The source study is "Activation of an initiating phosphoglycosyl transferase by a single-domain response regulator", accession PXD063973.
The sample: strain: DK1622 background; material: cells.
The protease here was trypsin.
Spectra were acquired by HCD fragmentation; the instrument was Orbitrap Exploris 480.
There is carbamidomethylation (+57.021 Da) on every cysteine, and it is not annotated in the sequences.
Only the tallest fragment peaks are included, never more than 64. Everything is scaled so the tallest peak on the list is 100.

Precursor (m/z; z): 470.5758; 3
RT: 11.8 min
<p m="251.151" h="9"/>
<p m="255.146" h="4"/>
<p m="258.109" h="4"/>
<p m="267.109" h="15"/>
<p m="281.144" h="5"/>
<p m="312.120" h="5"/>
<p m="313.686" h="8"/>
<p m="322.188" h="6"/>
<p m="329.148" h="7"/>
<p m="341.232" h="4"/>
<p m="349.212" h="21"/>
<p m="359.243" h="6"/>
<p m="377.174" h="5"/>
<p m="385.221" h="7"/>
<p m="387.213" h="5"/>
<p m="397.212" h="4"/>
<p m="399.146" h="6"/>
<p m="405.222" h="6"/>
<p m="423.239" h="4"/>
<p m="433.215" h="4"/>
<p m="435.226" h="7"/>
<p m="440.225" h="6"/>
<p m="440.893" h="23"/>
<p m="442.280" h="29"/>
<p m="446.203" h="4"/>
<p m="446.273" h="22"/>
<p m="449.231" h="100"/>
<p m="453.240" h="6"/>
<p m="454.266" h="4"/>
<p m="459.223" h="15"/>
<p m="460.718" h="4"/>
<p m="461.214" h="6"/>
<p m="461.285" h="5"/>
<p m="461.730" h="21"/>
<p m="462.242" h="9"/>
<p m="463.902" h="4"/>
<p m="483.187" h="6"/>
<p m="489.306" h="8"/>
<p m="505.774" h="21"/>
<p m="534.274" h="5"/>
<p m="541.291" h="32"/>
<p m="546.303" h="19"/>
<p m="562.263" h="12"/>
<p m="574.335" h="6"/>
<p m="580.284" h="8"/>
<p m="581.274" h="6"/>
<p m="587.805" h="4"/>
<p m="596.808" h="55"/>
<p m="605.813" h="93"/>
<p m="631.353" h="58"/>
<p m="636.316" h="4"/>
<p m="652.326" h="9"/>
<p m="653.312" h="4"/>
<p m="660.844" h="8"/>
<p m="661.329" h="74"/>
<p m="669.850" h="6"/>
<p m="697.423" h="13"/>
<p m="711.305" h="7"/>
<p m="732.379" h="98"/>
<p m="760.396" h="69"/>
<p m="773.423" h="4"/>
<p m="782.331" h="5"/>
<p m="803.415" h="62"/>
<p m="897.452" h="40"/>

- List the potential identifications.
  * AQEAIHEGQSLAR	99%

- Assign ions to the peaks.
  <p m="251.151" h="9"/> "int. IH"
<p m="255.146" h="4"/> "none"
<p m="258.109" h="4"/> "int. QE"
<p m="267.109" h="15"/> "int. HE"
<p m="281.144" h="5"/> "none"
<p m="312.120" h="5"/> "b3-NH3"
<p m="313.686" h="8"/> "none"
<p m="322.188" h="6"/> "int. AIH"
<p m="329.148" h="7"/> "b3"
<p m="341.232" h="4"/> "y3-H2O"
<p m="349.212" h="21"/> "none"
<p m="359.243" h="6"/> "y3"
<p m="377.174" h="5"/> "none"
<p m="385.221" h="7"/> "none"
<p m="387.213" h="5"/> "none"
<p m="397.212" h="4"/> "none"
<p m="399.146" h="6"/> "none"
<p m="405.222" h="6"/> "none"
<p m="423.239" h="4"/> "none"
<p m="433.215" h="4"/> "none"
<p m="435.226" h="7"/> "none"
<p m="440.225" h="6"/> "y8-H2O++"
<p m="440.893" h="23"/> "none"
<p m="442.280" h="29"/> "none"
<p m="446.203" h="4"/> "none"
<p m="446.273" h="22"/> "y4"
<p m="449.231" h="100"/> "y8++"
<p m="453.240" h="6"/> "none"
<p m="454.266" h="4"/> "none"
<p m="459.223" h="15"/> "none"
<p m="460.718" h="4"/> "none"
<p m="461.214" h="6"/> "none"
<p m="461.285" h="5"/> "none"
<p m="461.730" h="21"/> "none"
<p m="462.242" h="9"/> "none"
<p m="463.902" h="4"/> "none"
<p m="483.187" h="6"/> "none"
<p m="489.306" h="8"/> "none"
<p m="505.774" h="21"/> "y9++"
<p m="534.274" h="5"/> "none"
<p m="541.291" h="32"/> "y10++"
<p m="546.303" h="19"/> "none"
<p m="562.263" h="12"/> "none"
<p m="574.335" h="6"/> "y5"
<p m="580.284" h="8"/> "none"
<p m="581.274" h="6"/> "none"
<p m="587.805" h="4"/> "none"
<p m="596.808" h="55"/> "y11-H2O++"
<p m="605.813" h="93"/> "y11++"
<p m="631.353" h="58"/> "y6"
<p m="636.316" h="4"/> "none"
<p m="652.326" h="9"/> "none"
<p m="653.312" h="4"/> "none"
<p m="660.844" h="8"/> "y12-H2O++"
<p m="661.329" h="74"/> "y12-NH3++"
<p m="669.850" h="6"/> "none"
<p m="697.423" h="13"/> "none"
<p m="711.305" h="7"/> "none"
<p m="732.379" h="98"/> "none"
<p m="760.396" h="69"/> "y7"
<p m="773.423" h="4"/> "none"
<p m="782.331" h="5"/> "none"
<p m="803.415" h="62"/> "none"
<p m="897.452" h="40"/> "y8"

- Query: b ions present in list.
  b3.

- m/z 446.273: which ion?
  Identity of m/z 446.273: y4 - the last 4 residues (SLAR), charge 1+.

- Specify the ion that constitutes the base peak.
  m/z 449.231: y8++, the last 8 residues (HEGQSLAR), charge 2+.